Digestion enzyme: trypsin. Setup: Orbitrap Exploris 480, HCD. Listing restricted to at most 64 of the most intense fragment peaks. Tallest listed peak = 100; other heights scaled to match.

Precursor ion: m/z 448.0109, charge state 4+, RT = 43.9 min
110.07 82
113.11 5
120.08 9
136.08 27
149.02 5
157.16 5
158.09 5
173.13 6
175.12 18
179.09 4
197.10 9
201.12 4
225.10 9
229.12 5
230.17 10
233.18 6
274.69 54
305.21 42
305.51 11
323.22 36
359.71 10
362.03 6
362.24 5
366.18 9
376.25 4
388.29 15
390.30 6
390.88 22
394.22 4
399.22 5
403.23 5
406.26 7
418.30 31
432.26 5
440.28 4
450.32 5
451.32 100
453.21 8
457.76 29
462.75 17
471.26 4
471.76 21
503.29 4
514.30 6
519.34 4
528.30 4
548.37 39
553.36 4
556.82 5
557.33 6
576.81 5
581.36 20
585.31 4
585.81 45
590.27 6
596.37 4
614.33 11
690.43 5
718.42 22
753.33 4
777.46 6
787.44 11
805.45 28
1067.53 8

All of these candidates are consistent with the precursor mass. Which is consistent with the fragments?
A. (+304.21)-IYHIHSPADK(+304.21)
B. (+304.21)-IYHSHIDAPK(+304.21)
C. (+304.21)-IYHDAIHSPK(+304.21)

(B)

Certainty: 0.99
Annotated peaks: y1 at 451.32; y2 at 548.37; y2^2 at 274.69; b1 at 418.30; b2 at 581.36; b3 at 718.42; b3^2 at 359.71; b4 at 805.45; b4^2 at 403.23; b5^2 at 471.76; b6^2 at 528.30; b7^2 at 585.81; b7^3 at 390.88; b4-H2O at 787.44; b4-H2O^2 at 394.22; b5-H2O^2 at 462.75; b7-H2O^2 at 576.81; a1 at 390.30; a2 at 553.36; a3 at 690.43; a4 at 777.46; int. HS-CO at 197.10; int. ID-CO at 201.12; int. HS at 225.10; int. ID at 229.12; int. HID at 366.18; int. SHID at 453.21; H immonium at 110.07; Y immonium at 136.08; cleaved tag at 305.21